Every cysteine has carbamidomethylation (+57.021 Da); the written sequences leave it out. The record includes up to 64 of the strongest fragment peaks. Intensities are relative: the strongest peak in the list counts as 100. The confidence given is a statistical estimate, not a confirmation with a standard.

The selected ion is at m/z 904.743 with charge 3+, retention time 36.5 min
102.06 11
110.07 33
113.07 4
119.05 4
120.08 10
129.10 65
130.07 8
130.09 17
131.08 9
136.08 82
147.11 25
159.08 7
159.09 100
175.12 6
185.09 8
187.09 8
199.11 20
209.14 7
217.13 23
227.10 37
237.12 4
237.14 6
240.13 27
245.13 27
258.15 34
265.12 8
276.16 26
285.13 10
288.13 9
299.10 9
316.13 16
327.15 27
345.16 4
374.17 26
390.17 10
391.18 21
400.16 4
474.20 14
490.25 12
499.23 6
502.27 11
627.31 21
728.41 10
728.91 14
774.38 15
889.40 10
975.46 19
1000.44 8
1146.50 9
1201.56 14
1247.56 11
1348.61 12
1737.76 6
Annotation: immonium W (159.09) | immonium Y (136.08) | y1-H2O (129.10) | internal EP (227.10) | y2-H2O (258.15) | immonium H (110.07) | internal PF (245.13) | b3-H2O (327.15) | internal PFE (374.17) | y2 (276.16) | y1 (147.11) | internal PF-CO (217.13) | y3 (391.18) | y5 (627.31) | internal EP-CO (199.11) | b8 (975.46) | y1-NH3 (130.09) | internal WE (316.13) | y6 (774.38) | b4 (474.20) | b10 (1201.56) | y4 (490.25) | y11 (1348.61) | y10 (1247.56) | immonium E (102.06) | internal EKPF (502.27) | y7 (889.40) | immonium F (120.08) | internal PEY (390.17) | internal FH (285.13) | a2 (131.08) | internal TW (288.13) | y9 (1146.50) | y3-H2O^2+ (187.09) | internal YT (265.12) | y8-NH3 (1000.44) | internal HV-CO (209.14) | b2 (159.08) | internal HV (237.14) | y14 (1737.76) | internal DFHV (499.23) | internal DFH (400.16) | b3 (345.16) | internal YT-CO (237.12)
Candidate: GTWEKPFEPEYTTEQDFHVDEK, high
Chemical formula: C123H170N28O42 | Monoisotopic mass: 2711.2027 Da | Cleavages seen: 15 of 21 | Precursor neutral mass: 2711.207 Da | Order taken from the database: G1-T2, K5-E8, P9-E10, E14-Q15

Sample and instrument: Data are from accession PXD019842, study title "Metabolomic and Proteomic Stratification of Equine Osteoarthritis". The sample was sourced from Equus caballus. Sample conditions: material: synovial fluid; extract: native (no depletion). The protein sample was treated with trypsin for digestion. The experiment used Q Exactive as its mass spectrometer.